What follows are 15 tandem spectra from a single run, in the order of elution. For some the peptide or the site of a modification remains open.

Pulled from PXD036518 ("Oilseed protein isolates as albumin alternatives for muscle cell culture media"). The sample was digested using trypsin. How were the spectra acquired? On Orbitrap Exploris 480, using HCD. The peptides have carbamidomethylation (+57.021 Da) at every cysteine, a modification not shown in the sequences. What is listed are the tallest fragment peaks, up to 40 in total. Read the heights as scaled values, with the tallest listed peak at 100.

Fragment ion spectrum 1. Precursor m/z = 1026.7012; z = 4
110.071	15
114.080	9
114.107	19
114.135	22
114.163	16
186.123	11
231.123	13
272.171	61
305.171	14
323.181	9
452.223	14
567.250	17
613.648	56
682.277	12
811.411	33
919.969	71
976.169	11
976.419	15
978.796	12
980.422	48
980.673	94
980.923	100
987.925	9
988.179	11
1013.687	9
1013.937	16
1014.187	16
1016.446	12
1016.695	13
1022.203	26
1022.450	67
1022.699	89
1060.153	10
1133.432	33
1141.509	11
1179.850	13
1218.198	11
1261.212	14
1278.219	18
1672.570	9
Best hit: GKHEDDEDEDEEEDQPRPDHPPQRPSRPEQQEPR, probability 90%
Formula: C166H251N55O68 | Precursor mass error: -2.8 ppm | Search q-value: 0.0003
Fragment matches: imm H = 110.071, b2 = 186.123, y2 = 272.171, b3-H2O = 305.171, b3 = 323.181, b4 = 452.223, b5 = 567.250, y15^3 = 613.648, b6 = 682.277, y20^3 = 811.411, y15^2 = 919.969, y24^3 = 978.796, y32^4 = 980.422, y32^4 13C = 980.673, y32^4 13C2 = 980.923, p-H2O^4 = 1022.203, p-NH3^4 = 1022.450, p-NH3^4 13C = 1022.699, y26^3 = 1060.153, b19^2 = 1133.432, y28^3 = 1141.509, y29^3 = 1179.850, y30^3 = 1218.198, y31^3 = 1261.212, b32^3 = 1278.219, b14 = 1672.570

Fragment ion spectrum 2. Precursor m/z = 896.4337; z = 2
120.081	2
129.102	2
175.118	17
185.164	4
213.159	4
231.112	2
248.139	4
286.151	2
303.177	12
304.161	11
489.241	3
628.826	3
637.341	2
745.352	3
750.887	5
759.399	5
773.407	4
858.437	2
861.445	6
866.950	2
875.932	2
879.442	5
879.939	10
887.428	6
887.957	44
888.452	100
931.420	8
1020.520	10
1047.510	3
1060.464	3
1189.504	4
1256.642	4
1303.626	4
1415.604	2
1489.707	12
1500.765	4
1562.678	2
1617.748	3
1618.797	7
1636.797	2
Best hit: VLFSREEGQ(+0.98)QQGEQR, probability 90%
Formula: C74H118N24O28 | Precursor mass error: -1.1 ppm | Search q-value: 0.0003
Fragment matches: imm F = 120.081, y1 = 175.118, a2 = 185.164, b2 = 213.159, y2-NH3 = 286.151, y2 = 303.177, y4 = 489.241, y6 = 745.352, b7 = 861.445, p-H2O^2 = 887.428, y8 = 931.420, b9 = 1047.510, y9 = 1060.464, y10 = 1189.504, b11 = 1303.626, y12-NH3 = 1415.604, y13-NH3 = 1562.678, b14 = 1617.748

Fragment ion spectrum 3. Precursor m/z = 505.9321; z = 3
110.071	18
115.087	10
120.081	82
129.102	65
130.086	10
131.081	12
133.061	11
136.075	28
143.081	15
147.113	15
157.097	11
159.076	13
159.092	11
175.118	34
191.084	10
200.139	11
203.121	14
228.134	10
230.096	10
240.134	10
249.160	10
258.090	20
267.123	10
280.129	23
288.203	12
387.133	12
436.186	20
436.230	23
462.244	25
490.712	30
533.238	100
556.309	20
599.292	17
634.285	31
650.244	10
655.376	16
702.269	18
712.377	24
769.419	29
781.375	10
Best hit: KQLQ(+0.98)GVNLTPCEK, probability 65%; KQ(+0.98)LQGVNLTPCEK, probability 30%
These differ only in where the modification sits.
Fragment matches under the best match: b2-H2O^2 = 120.081, y1-H2O = 129.102, y1-NH3 = 130.086, y1 = 147.113, b2-NH3 = 240.134, y4^2 = 267.123, internal PCE = 387.133, y3 = 436.186, y4 = 533.238, b5 = 556.309, y5 = 634.285, b6 = 655.376, b7 = 769.419

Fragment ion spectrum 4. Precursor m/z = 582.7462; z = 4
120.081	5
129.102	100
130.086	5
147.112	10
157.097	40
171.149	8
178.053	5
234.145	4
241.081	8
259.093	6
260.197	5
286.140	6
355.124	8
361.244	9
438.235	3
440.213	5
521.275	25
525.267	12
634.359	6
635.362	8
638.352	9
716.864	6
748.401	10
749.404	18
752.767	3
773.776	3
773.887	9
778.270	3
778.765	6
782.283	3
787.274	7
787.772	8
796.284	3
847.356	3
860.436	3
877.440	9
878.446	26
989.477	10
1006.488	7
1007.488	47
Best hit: QGQHQQEEEEEGGSVLSGFSK with a calcium ion in place of two protons (+37.947 Da); the site is not settled, probability 40%; another sequence or form, probability 60%
Fragment matches: imm F = 120.081, y1-H2O = 129.102, y1-NH3 = 130.086, y1 = 147.112, y2 = 234.145, y4 = 438.235, y5 = 525.267, y6 = 638.352, b13^2 = 752.767, b14-H2O^2 = 787.274, b14-NH3^2 = 787.772, b14^2 = 796.284

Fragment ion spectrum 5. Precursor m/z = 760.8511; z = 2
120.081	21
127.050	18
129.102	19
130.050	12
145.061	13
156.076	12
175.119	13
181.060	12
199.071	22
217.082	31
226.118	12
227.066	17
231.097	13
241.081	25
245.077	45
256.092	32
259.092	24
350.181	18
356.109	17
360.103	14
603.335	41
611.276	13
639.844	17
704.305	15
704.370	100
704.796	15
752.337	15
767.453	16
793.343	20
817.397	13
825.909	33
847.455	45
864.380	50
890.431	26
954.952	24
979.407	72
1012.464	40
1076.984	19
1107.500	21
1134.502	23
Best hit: IGENKDAMD(-18.01)GWFR, probability 85%; another sequence or form, probability 15%
Formula: C67H97N19O20S | Precursor mass error: -0.1 ppm | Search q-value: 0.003
Fragment matches: imm F = 120.081, y1 = 175.119, y10^2 = 611.276, y12^2 = 704.305, p-NH3^2 = 752.337, y6 = 793.343, y7 = 864.380, y8 = 979.407, y9 = 1107.500

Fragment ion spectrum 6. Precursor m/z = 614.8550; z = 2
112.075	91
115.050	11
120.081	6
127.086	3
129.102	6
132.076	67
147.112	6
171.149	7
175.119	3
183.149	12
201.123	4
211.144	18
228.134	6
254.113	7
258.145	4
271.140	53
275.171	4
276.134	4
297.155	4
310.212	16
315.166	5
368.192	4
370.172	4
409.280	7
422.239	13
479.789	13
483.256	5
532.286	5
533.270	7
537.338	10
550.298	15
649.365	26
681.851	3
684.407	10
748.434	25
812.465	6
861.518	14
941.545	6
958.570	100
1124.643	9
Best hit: NK(+27.99)PLVVQFQK, probability 90%
Formula: C57H93N15O15 | Precursor mass error: -1.7 ppm | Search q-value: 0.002
Fragment matches: imm F = 120.081, y1-H2O = 129.102, y1 = 147.112, internal PL-CO = 183.149, internal PL = 211.144, internal VQ = 228.134, b2-NH3 = 254.113, y2-NH3 = 258.145, b2 = 271.140, y2 = 275.171, internal QF = 276.134, internal PLV = 310.212, b3 = 368.192, internal PLVV = 409.280, y3 = 422.239, y8^2 = 479.789, y4-H2O = 532.286, y4-NH3 = 533.270, internal PLVVQ = 537.338, y4 = 550.298, y5 = 649.365, internal PLVVQF = 684.407, y6 = 748.434, y7 = 861.518, y8-NH3 = 941.545, y8 = 958.570

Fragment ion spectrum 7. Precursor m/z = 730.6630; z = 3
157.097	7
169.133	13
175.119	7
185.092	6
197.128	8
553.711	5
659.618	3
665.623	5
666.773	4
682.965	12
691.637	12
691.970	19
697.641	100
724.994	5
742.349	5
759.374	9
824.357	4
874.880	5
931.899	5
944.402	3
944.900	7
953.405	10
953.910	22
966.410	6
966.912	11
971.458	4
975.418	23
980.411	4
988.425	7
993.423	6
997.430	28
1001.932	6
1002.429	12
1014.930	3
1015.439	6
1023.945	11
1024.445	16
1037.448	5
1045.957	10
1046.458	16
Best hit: VPSGTTYYVVNPDNNENLR + a calcium ion in place of two protons (+37.947 Da) (site open), probability 40%; another sequence or form, probability 60%
Fragment matches: a2 = 169.133, y1 = 175.119, b2 = 197.128, y9-NH3^2 = 553.711, y18^3 = 697.641, p-NH3^3 = 724.994, y6-NH3 = 742.349, y6 = 759.374, y13^2 = 824.357, y14^2 = 874.880, y16^2 = 953.910, y17-H2O^2 = 988.425, y17^2 = 997.430, y18-NH3^2 = 1037.448, y18^2 = 1045.957, y18^2 13C = 1046.458

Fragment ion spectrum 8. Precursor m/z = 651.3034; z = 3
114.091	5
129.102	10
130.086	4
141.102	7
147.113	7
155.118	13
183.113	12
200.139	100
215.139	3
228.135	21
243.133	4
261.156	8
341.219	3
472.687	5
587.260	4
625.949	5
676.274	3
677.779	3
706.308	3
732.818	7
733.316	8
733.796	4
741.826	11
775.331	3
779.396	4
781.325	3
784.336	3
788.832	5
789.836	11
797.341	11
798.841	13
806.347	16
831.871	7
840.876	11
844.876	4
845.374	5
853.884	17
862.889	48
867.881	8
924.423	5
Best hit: NILEASYDTKFEEINK with a calcium ion in place of two protons (+37.947 Da); the site is not settled, probability 90%
Fragment matches: y1-H2O = 129.102, y1-NH3 = 130.086, y1 = 147.113, a2 = 200.139, internal LE-CO = 215.139, b2 = 228.135, internal LE = 243.133, y2 = 261.156, b3 = 341.219, b10^2 = 587.260, y11^2 = 706.308, y12-H2O^2 = 732.818, y12-NH3^2 = 733.316, y12^2 = 741.826, y6 = 779.396, b13-NH3^2 = 781.325, b13^2 = 789.836, y13-H2O^2 = 797.341, y13^2 = 806.347, y14-H2O^2 = 853.884, y14^2 = 862.889

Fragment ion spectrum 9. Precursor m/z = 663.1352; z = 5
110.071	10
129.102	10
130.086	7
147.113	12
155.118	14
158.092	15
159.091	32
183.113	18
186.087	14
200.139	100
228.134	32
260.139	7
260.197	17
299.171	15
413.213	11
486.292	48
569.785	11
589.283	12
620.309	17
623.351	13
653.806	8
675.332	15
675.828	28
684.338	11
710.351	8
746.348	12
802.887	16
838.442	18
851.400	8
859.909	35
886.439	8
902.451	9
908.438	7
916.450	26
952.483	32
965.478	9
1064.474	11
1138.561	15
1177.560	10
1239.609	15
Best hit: NLNALEPDHRVESEGGLIQTWNSQHPELK, probability 98%
Formula: C143H223N43O48 | Precursor mass error: +2.0 ppm | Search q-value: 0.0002
Fragment matches: imm H = 110.071, y1-H2O = 129.102, y1-NH3 = 130.086, y1 = 147.113, internal NA-CO = 158.092, imm W = 159.091, internal NA = 186.087, a2 = 200.139, b2 = 228.134, y2 = 260.197, internal LNA = 299.171, b4 = 413.213, y4 = 486.292, y9^2 = 569.785, y10^2 = 620.309, y5 = 623.351, y11-H2O^2 = 675.332, y11-NH3^2 = 675.828, y11^2 = 684.338, b14^2 = 802.887, y7 = 838.442, b16-NH3^2 = 851.400, b16^2 = 859.909, y23^3 = 886.439, b17^2 = 916.450, y8 = 952.483, y9 = 1138.561, y10 = 1239.609

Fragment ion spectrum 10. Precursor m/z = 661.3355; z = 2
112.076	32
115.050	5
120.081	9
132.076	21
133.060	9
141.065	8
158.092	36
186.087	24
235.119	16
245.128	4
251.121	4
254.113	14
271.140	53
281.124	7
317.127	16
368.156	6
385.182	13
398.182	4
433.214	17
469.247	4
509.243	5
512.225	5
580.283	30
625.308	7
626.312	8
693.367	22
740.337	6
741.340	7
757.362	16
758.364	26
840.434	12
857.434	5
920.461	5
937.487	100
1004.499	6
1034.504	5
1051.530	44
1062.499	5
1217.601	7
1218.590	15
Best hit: NK(+27.99)NPFLFGSNR, probability 85%; another sequence or form, probability 15%
Formula: C59H88N18O17 | Precursor mass error: -0.8 ppm | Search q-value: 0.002
Fragment matches: imm F = 120.081, y1-NH3 = 158.092, internal PF = 245.128, b2-NH3 = 254.113, b2 = 271.140, b3-NH3 = 368.156, b3 = 385.182, y4 = 433.214, y8^2 = 469.247, y5 = 580.283, y6 = 693.367, y7 = 840.434, y8-NH3 = 920.461, y8 = 937.487, y9-NH3 = 1034.504, y9 = 1051.530

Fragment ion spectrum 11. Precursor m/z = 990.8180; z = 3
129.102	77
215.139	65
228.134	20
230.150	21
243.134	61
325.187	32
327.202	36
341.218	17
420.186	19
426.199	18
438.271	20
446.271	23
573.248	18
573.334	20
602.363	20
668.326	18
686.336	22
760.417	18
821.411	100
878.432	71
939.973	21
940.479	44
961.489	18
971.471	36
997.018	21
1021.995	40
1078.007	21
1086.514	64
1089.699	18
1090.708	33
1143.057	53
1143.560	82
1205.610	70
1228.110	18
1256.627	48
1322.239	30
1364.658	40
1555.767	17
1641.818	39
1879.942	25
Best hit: IESEGGLIETWNPN(-17.03)NKPFQCAGVALSR, probability 35%; IESEGGLIETWNPNN(-17.03)KPFQCAGVALSR, probability 35%; another sequence or form, probability 30%
These differ only in where the modification sits.
Fragment matches under the best match: a2 = 215.139, internal GGL = 228.134, b2 = 243.134, internal GGLI = 341.218, y4 = 446.271, b6 = 573.248, y6 = 602.363, b7-H2O = 668.326, b7 = 686.336, y15^2 = 821.411, y16^2 = 878.432, y9 = 961.489, y17^2 = 971.471, y18^2 = 1021.995, y19-NH3^2 = 1078.007, y19^2 = 1086.514, y20^2 = 1143.057, y20^2 13C = 1143.560, y11 = 1205.610, y22^2 = 1228.110, y23^2 = 1256.627, y25^2 = 1364.658, y15 = 1641.818

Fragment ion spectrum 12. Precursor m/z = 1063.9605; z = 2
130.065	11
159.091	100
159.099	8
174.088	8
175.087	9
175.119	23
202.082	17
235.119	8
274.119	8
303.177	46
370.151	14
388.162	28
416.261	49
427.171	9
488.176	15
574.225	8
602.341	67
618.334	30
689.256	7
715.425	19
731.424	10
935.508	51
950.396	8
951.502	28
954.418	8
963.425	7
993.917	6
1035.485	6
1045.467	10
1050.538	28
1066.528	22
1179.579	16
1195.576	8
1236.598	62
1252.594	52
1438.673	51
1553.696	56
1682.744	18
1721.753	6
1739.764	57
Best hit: NSWGEDW(+15.99)GEDGYIWIQR, probability 70%; another sequence or form, probability 30%
Fragment matches: imm W = 159.091, a2 = 174.088, y1 = 175.119, b2 = 202.082, internal SW = 274.119, y2 = 303.177, b3-H2O = 370.151, b3 = 388.162, y3 = 416.261, b4-H2O = 427.171, internal WGED = 488.176, b5 = 574.225, y4 = 602.341, b6 = 689.256, y5 = 715.425, y7 = 935.508, y15-H2O^2 = 954.418, y15^2 = 963.425, y8 = 1050.538, y9 = 1179.579, y10 = 1236.598, y11 = 1438.673, y12 = 1553.696, y13 = 1682.744, y14-H2O = 1721.753, y14 = 1739.764

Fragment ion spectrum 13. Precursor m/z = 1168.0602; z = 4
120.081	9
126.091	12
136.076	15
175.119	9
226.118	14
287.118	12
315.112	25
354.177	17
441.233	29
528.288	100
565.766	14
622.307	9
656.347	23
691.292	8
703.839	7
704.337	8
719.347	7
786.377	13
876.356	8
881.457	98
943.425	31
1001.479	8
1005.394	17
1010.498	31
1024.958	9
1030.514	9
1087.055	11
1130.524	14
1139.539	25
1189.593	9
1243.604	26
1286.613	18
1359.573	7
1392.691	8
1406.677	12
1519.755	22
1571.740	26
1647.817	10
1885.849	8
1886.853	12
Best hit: RPSYTNGPQEIYIQQGK(+42.01)GIFGMIYPGCPSTFEEPQQPQQR, probability 35%; another sequence or form, probability 65%
Fragment matches: imm F = 120.081, imm K(ac)-NH3 = 126.091, imm Y = 136.076, y1 = 175.119, internal PQ = 226.118, internal PGC = 315.112, internal PQQ = 354.177, y7^2 = 441.233, y4 = 528.288, b10^2 = 565.766, b11^2 = 622.307, y5 = 656.347, internal PSTFEE = 691.292, b12^2 = 703.839, b12^2 13C = 704.337, b6 = 719.347, y13^2 = 786.377, y7 = 881.457, y16^2 = 943.425, b9 = 1001.479, y8 = 1010.498, y17^2 = 1024.958, b18^2 = 1030.514, b19^2 = 1087.055, b10 = 1130.524, y9 = 1139.539, b11 = 1243.604, y10 = 1286.613, b24^2 = 1392.691, b12 = 1406.677, b13 = 1519.755, y13 = 1571.740, b14 = 1647.817, y16 = 1885.849, y16 13C = 1886.853

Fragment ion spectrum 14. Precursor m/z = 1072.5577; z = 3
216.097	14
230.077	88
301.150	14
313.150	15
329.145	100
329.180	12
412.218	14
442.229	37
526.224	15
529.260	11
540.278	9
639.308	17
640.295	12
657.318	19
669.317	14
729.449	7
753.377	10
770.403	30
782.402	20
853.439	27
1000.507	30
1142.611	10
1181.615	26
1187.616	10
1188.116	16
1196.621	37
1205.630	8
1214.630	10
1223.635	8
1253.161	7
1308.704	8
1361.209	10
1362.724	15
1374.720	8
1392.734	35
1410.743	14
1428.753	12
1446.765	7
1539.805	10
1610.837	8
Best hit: DNVISQIPSQVQELAFPGSAK(+162.05)DIENLIK, probability 30%; another sequence or form, probability 70%
Fragment matches: internal SQ = 216.097, b2 = 230.077, a3 = 301.150, internal PSQ = 313.150, b3 = 329.145, internal ISQ = 329.180, internal PSQV = 412.218, b4 = 442.229, b5 = 529.260, internal PSQVQ = 540.278, b6-H2O = 639.308, b6-NH3 = 640.295, b6 = 657.318, internal PSQVQE = 669.317, y6 = 729.449, b7-NH3 = 753.377, b7 = 770.403, b11 = 1181.615, y21-H2O^2 = 1214.630, y21^2 = 1223.635, y12-H2O = 1428.753, y12 = 1446.765

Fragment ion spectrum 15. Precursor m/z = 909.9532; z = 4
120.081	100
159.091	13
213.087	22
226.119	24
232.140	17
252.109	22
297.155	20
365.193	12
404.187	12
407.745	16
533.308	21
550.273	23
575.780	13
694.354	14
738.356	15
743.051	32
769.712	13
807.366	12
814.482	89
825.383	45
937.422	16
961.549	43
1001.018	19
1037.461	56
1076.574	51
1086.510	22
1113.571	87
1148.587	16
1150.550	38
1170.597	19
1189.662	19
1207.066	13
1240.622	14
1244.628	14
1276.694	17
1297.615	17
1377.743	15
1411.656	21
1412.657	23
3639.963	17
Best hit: unidentified